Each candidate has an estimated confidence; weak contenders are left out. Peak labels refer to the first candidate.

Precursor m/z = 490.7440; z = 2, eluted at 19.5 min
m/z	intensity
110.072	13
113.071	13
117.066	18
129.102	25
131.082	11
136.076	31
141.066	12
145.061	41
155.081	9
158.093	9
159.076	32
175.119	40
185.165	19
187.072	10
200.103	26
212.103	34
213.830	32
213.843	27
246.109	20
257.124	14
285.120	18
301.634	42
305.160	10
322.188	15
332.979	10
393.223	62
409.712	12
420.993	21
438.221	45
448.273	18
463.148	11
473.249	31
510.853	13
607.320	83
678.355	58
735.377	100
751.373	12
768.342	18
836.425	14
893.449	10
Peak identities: y7 (735.377) | y5 (607.320) | y3 (393.223) | y6 (678.355) | y9-H2O^2 (438.221) | b2 (145.061) | y1 (175.119) | GT internal (159.076) | b3 (246.109) | b4-H2O (285.120) | a2 (117.066) | y2 (322.188) | y8 (836.425) | GT-H2O internal (141.066) | y8-H2O^2 (409.712) | GT-CO internal (131.082) | AD internal (187.072) | y2-NH3 (305.160) | y9 (893.449) | y1-NH3 (158.093)
Putative peptide: SGTGADVAFR [confident, 99%]
Monoisotopic mass: 979.4723 Da | Explained intensity: 60% | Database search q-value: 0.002 | Observed mass: 979.473 Da | Order not shown by the fragments: D6-V7

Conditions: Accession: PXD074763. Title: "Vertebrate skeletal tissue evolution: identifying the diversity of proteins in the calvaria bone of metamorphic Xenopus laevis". The material is from Xenopus laevis. Sample details: material: calvaria bone (frontoparietal); time: stage NF60 (metamorphic tadpole). Cleavage enzyme: trypsin. Precursors were fragmented using HCD; instrument: Q Exactive HF-X.